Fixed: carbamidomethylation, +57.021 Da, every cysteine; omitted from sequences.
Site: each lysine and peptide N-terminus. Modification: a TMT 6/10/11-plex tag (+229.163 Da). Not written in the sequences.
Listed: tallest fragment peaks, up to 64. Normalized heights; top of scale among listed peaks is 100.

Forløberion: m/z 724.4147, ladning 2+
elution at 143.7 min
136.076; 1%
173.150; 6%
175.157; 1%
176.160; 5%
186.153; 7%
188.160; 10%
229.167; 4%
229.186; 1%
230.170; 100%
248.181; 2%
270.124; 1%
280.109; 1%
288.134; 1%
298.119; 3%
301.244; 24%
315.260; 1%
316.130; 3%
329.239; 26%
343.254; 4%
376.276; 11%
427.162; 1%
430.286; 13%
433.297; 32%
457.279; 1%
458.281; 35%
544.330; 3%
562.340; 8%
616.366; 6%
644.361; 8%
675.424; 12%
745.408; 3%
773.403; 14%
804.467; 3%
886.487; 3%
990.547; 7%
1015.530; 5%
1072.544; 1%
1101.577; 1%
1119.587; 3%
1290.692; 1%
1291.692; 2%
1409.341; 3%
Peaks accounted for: y1 +K = 376.276, y2 +G = 433.297, y3 +E = 562.340, y4 +L = 675.424, y5 +E = 804.467, y6 +W = 990.547, y7 +E = 1119.587, b1 +V = 329.239, b2 +E = 458.281, b3 +W = 644.361, b4 +E = 773.403, b5 +L = 886.487, b6 +E = 1015.530, b7 +G = 1072.544, y3-H2O = 544.330, y7-H2O = 1101.577, a1 = 301.244, a2 = 430.286, a3 = 616.366, a4 = 745.408, internal-EW-CO = 288.134, internal-EW-H2O = 298.119, internal-EW = 316.130, whole tag = 230.170
Assignment: VEWELEGK (99%)
Modified residues: only the fixed ones
Calculated mass: 1446.8124 Da
Bonds covered: 7 of 7
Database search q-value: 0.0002

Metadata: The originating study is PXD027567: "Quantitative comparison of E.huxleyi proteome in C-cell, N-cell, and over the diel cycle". Sample origin: Emiliania huxleyi. The protease used was trypsin. Fragmentation by HCD; spectra measured on Q Exactive HF.